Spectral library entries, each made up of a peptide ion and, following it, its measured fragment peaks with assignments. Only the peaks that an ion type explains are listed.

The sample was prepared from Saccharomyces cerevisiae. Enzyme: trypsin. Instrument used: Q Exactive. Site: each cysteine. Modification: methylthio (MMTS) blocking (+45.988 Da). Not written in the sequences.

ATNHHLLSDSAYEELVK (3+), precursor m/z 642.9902
136.075, int 49 (immonium Y); 145.096, int 21 (a2); 147.112, int 47 (y1); 173.092, int 9 (b2);
173.128, int 21 (internal LS-CO); 201.123, int 15 (internal LS); 203.066, int 15 (internal SD); 246.181, int 31 (y2);
252.110, int 8 (internal NH); 259.091, int 15 (internal EE); 293.114, int 30 (internal YE); 316.150, int 9 (internal LSD);
337.672, int 49 (b6++); 359.264, int 22 (y3); 394.214, int 21 (b7++); 422.154, int 27 (internal YEE);
424.193, int 8 (b4); 428.725, int 15 (b8-H2O++); 488.308, int 31 (y4); 495.244, int 22 (b9++);
529.753, int 24 (b10-H2O++); 533.255, int 31 (a5); 561.252, int 100 (b5); 599.346, int 16 (y5-H2O);
617.352, int 41 (y5); 646.345, int 8 (a6); 674.331, int 80 (b6); 780.411, int 90 (y6);
787.417, int 27 (b7); 938.483, int 61 (y8); 989.478, int 8 (b9); 1122.525, int 17 (y10-H2O);
1129.537, int 8 (b11-H2O); 1140.542, int 81 (y10); 1253.635, int 8 (y11)
Match confidence: very high